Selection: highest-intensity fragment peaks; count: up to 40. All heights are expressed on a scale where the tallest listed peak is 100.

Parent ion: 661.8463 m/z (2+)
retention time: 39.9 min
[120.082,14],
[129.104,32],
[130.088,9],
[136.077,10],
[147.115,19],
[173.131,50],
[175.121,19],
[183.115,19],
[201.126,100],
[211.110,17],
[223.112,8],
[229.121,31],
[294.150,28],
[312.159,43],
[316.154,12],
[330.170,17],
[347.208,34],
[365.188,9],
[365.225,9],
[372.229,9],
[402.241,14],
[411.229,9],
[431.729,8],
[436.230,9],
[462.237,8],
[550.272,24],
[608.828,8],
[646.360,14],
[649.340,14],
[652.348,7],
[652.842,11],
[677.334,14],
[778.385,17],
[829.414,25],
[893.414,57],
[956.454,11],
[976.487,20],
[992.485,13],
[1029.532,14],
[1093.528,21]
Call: YRIEDALN[+0.9840]ATR [tentative, 60%]
Peak labels: {"immonium Y": 136.077, "y1": 175.121, "y3": 347.208, "y4": 462.237, "y6": 646.360, "a5": 649.340, "parent-H2O 2+": 652.842, "b5": 677.334, "b8": 976.487}

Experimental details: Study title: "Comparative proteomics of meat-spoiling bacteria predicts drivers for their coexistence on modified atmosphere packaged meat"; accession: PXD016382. Recorded for this sample: material: bacterial cells; medium: meat simulation medium; time: exponential growth phase. Digest: trypsin. Instrument: Q Exactive HF-X; fragmentation: HCD.